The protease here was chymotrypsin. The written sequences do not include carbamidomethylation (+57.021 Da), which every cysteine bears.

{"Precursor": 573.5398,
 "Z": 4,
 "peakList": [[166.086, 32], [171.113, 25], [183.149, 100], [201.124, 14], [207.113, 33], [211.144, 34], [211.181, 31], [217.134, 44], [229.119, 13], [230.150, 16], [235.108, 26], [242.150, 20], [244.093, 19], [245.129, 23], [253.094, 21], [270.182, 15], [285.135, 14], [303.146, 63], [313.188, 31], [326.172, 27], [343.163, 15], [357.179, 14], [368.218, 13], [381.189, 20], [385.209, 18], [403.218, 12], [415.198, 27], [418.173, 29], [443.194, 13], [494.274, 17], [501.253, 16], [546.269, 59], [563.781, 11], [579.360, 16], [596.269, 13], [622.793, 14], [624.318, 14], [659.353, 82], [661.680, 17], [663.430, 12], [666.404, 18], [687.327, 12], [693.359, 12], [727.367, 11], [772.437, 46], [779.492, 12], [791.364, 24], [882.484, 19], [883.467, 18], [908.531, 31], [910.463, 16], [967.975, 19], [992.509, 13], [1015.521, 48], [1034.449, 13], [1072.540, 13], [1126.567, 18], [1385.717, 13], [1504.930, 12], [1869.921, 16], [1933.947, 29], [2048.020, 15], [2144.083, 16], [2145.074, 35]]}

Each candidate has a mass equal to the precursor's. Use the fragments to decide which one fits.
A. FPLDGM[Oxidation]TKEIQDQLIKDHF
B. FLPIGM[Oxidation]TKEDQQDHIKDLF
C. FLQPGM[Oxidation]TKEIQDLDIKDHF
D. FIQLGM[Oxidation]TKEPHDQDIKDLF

A, i.e. FPLDGM[Oxidation]TKEIQDQLIKDHF. Ion types: b and y; matched: 13 for A, 6 for B, 8 for C and 3 for D.

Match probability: 99%
Peak assignments: 166.086 [y1] | 217.134 [a2] | 245.129 [b2] | 285.135 [y2-H2O] | 303.146 [y2] | 326.172 [int(PLD)] | 357.179 [int(IQD)] | 381.189 [int(KDH)] | 418.173 [y3] | 494.274 [int(IKDH)] | 546.269 [y4] | 563.781 [y9-NH3 2+] | 659.353 [y5] | 687.327 [b12-H2O 2+] | 693.359 [y11 2+] | 772.437 [y6] | 882.484 [y7-H2O] | 883.467 [y7-NH3] | 1015.521 [y8] | 1072.540 [y18 2+] | 1385.717 [y11] | 1933.947 [y16] | 2144.083 [y18] | 2145.074 [y18 iso1]